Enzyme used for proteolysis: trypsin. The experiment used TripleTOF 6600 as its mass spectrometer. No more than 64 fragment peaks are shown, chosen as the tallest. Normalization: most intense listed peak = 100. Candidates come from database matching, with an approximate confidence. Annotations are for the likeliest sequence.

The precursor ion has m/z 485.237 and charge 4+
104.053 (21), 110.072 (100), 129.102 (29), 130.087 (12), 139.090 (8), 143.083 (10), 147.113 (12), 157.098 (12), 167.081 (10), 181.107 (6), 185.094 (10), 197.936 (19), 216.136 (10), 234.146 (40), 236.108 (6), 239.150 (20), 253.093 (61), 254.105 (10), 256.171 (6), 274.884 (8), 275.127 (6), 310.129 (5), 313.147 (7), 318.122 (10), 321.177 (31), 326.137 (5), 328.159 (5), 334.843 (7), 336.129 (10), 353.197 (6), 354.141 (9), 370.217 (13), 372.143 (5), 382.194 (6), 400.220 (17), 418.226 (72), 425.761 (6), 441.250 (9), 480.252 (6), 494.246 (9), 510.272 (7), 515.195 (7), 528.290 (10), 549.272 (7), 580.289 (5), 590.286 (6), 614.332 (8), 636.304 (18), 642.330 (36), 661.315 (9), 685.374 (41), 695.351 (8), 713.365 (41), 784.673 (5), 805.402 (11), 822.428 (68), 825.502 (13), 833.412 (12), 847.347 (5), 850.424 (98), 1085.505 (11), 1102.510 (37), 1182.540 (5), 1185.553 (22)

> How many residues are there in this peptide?
Peptide length = 18 residues.

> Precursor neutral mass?
1936.919 Da, the result of (m/z minus 1.00728) times 4.

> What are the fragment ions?
110.072	imm H
850.424	b8
418.226	y4
822.428	a8
253.093	internal-HD
685.374	a7
713.365	b7
234.146	y2
1102.510	b10
642.330	b6
321.177	y3
129.102	y1-H2O
1185.553	b11-H2O
104.053	imm M
239.150	b2-NH3
636.304	y6
400.220	y4-H2O
370.217	b3
157.098	internal-PS-CO
147.113	y1
833.412	b8-NH3
130.087	y1-NH3
1085.505	b10-NH3
185.094	internal-PS
216.136	y2-H2O
528.290	b5
336.129	internal-HDT-H2O
167.081	internal-PS-H2O
494.246	b9^2
354.141	internal-HDT
441.250	b4
614.332	a6
695.351	b7-H2O
510.272	b5-H2O
549.272	y5
275.127	internal-HH
353.197	b3-NH3

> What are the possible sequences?
1. VRNASNAHHDTVSMPSSK: 99%